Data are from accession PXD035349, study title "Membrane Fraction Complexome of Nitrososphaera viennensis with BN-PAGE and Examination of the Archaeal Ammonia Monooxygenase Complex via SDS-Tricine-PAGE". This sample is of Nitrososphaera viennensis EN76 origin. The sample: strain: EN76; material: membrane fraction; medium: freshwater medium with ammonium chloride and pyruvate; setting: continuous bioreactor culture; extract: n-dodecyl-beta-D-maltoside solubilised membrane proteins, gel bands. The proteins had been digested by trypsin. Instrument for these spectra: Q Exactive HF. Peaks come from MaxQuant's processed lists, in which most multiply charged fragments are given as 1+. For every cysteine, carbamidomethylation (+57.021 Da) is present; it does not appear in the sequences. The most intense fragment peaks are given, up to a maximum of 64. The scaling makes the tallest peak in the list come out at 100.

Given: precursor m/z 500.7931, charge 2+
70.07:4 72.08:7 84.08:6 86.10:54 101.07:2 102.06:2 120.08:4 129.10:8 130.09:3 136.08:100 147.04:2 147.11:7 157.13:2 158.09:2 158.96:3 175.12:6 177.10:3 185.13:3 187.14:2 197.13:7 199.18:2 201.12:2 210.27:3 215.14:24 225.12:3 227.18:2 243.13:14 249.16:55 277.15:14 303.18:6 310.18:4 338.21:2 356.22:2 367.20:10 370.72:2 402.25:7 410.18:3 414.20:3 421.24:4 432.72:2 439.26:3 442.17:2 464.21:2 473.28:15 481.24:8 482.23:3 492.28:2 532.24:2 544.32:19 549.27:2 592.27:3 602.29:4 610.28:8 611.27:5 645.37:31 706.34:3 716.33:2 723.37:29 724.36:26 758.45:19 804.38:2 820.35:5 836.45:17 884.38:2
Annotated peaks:
mz,ion
86.10,imm(L/I)
645.37,y7
215.14,a2
758.45,y8
544.32,y6
473.28,y5
243.13,b2
402.25,y4
72.08,imm(V)
303.18,y3
175.12,y1
225.12,b2-H2O
439.26,b4-H2O
492.28,prec-NH3++
370.72,y8-H2O++
356.22,b3
338.21,b3-H2O
102.06,a1
158.09,y1-NH3
First choice: ELLTAAVGAR (high, 99%)
Calculated monoisotopic mass: 999.5713 Da
Precursor error: +0.4 ppm
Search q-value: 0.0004
Protein: Putative pre-mRNA processing ribonucleoprotein, snoRNA-binding domain (NVIE_017460, A0A060HHE1)
Protein positions: 268-277
Species: Nitrososphaera viennensis
Observed mass: 999.572 Da